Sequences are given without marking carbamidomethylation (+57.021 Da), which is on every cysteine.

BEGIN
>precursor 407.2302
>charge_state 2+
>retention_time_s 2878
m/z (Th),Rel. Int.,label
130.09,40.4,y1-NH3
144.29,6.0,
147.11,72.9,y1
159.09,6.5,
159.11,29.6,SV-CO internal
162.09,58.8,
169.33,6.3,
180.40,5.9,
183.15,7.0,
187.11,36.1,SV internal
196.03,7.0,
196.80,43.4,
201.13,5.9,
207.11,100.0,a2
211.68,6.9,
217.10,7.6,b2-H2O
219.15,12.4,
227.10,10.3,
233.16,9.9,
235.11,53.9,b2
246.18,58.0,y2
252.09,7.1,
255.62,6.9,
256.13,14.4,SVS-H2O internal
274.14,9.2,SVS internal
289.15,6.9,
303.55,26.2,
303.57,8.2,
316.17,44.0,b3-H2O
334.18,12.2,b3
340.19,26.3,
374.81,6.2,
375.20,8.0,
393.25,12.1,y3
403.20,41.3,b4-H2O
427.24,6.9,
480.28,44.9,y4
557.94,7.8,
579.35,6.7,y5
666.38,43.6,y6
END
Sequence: FSVSFVK
Estimated confidence: very high, 99%
Mass error: +3.2 ppm; Backbone bonds with an ion: 6 of 6; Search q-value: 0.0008; Protein: Alpha-2-HS-glycoprotein (AHSG, A0A5F5Q0V8); Order taken from the database: none

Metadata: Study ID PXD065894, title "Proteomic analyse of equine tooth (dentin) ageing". Species sampled: Equus caballus. Sample details: material: dentin. The peptides result from digestion with trypsin. Analysis was carried out on Q Exactive HF.